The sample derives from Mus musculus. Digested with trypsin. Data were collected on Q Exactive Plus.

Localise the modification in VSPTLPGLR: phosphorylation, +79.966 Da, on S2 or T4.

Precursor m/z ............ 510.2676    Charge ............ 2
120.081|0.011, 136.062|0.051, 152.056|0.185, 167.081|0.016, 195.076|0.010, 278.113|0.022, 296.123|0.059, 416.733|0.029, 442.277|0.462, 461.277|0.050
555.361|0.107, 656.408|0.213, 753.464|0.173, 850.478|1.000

The modification resides on S2; written in full, VS(ph)PTLPGLR. The site that agrees with y6 at 656.408 and y7 at 753.464 is S2 and not T4.

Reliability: confident, 99%
Interpreted peaks:
442.277	y4
461.277	precursor-H3PO4++
555.361	y5
656.408	y6
753.464	y7